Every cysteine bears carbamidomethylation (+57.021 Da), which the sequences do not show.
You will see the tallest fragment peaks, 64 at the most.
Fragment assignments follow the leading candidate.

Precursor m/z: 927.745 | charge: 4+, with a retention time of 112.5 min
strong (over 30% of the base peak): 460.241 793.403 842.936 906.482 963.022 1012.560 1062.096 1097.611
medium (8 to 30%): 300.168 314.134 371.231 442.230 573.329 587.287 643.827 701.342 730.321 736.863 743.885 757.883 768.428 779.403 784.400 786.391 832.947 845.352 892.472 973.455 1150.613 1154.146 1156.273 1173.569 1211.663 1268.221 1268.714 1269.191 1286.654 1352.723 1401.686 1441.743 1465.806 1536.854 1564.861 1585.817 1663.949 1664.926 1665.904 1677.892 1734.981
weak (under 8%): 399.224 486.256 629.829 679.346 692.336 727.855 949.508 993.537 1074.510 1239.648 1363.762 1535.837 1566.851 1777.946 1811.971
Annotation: 314.134 [int. PDT] | 371.231 [b3] | 399.224 [int. DLAV] | 442.230 [y4-H2O] | 460.241 [y4] | 486.256 [b4] | 573.329 [y5] | 587.287 [b10²⁺] | 643.827 [b11²⁺] | 692.336 [b12-H2O²⁺] | 701.342 [b12²⁺] | 730.321 [b6] | 757.883 [b13²⁺] | 768.428 [y14²⁺] | 784.400 [b14-H2O²⁺] | 793.403 [b14²⁺] | 832.947 [y15²⁺] | 842.936 [b15²⁺] | 845.352 [b7] | 892.472 [b16²⁺] | 906.482 [y8] | 963.022 [y17²⁺] | 973.455 [b8] | 993.537 [y9] | 1012.560 [y18²⁺] | 1062.096 [y19²⁺] | 1074.510 [b9] | 1097.611 [y20²⁺] | 1154.146 [y21²⁺] | 1156.273 [y31³⁺] | 1173.569 [b10] | 1211.663 [y22²⁺] | 1268.221 [y23²⁺] | 1268.714 [y23²⁺+i] | 1286.654 [b11] | 1363.762 [y12] | 1401.686 [b12] | 1535.837 [y14] | 1585.817 [b14] | 1811.971 [y16]
Potential peptides: {"IKEDEDDKTVLDLAVVLFETATLRSGYLLPDTK": 0.99}
PTMs: none
Calculated mass: 3706.9557 Da
Share of listed intensity explained: 75%
Order not fixed by the main ion series: I1-K2, E5-D6, T20-A21, T22-R24, G26-L28, P30-K33

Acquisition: The material is from Homo sapiens. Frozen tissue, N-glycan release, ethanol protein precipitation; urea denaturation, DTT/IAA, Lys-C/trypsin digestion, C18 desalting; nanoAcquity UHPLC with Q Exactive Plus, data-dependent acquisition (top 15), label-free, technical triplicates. Conditions of this sample: material: lung tissue; clinical group: lung adenocarcinoma tumor; method: nanoLC-MS/MS, Q Exactive Plus, data-dependent, label-free. Peptides were generated by digestion with trypsin. Fragmentation method: HCD.